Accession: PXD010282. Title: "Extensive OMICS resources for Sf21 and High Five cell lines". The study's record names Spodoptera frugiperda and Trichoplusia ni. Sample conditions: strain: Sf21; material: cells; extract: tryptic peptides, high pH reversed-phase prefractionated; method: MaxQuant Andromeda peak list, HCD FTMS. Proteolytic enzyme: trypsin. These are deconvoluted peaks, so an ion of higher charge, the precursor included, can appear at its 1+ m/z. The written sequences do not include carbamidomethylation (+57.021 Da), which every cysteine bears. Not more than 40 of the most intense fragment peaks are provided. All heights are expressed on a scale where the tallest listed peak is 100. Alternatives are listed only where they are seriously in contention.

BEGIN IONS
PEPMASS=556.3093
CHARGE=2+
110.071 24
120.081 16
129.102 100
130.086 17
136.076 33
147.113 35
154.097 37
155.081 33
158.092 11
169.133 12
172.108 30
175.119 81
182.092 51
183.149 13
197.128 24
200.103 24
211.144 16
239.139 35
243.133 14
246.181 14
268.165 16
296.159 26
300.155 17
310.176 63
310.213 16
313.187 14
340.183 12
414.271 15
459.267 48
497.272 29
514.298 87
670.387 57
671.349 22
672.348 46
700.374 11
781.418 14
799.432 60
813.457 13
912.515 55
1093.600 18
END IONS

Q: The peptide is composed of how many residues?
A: 10 residues.

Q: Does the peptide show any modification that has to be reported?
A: No, none.

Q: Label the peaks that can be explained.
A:
175.12,y1
514.30,y4
670.39,y6
799.43,y7
912.52,y8
200.10,b2
313.19,b3
158.09,y1-NH3
497.27,y4-NH3
781.42,y7-H2O
182.09,b2-H2O
296.16,b3-NH3
172.11,a2
169.13,internal VP-CO
183.15,internal PL-CO
197.13,internal VP
211.14,internal PL
243.13,internal LE
300.16,internal LEG
310.21,internal VPL

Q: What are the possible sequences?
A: QALEGVPLER (near certain)

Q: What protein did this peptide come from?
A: RNA helicase (SFRICE_013641, A0A2H1WQD8, Spodoptera frugiperda), residues 266 to 275 (other genes whose proteins hold it: 2).

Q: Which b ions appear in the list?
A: b2 and b3.

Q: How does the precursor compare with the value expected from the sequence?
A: Against the calculated m/z of 556.3089, the error is +0.7 ppm.

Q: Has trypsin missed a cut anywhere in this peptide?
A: It has none.